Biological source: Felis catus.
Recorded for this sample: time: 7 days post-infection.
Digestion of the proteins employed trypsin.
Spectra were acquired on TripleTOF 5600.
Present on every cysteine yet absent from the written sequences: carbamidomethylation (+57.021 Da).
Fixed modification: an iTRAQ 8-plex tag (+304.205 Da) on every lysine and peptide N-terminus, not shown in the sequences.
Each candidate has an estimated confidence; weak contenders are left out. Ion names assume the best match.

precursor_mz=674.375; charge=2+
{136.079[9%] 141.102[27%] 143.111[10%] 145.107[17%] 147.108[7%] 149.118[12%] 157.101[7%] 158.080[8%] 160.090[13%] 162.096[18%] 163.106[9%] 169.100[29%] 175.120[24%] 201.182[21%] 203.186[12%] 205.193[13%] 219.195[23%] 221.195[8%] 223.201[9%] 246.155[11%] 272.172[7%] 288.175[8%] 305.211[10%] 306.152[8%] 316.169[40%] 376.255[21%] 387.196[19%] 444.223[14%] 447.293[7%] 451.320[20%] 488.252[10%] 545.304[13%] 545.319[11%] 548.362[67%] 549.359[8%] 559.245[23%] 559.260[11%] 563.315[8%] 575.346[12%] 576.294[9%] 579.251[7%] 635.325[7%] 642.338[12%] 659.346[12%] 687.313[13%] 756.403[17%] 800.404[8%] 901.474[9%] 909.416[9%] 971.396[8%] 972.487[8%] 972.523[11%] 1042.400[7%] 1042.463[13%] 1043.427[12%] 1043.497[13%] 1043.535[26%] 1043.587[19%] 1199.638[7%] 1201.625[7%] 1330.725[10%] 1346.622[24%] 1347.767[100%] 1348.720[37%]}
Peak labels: 175.120 = y1, 246.155 = y2, 376.255 = b1, 447.293 = b2, 545.304 = y5, 575.346 = b3, 756.403 = y7-NH3, 901.474 = y8, 972.523 = y9, 1347.767 = parent
Peptide: AAQLDGLEAR - 90%
PTMs: only the fixed ones
Elemental formula: C50[13C]7H98N17[15N]O19
Monoisotopic mass: 1346.7461 Da
Bonds covered: 6 of 9
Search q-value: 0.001
Protein match: Laminin subunit beta 2 (LAMB2, A0ABI8ASV9)
Residues: 1773-1782
Observed mass: 1346.735 Da
Order not fixed by the main ion series: L4-D5, G6-E8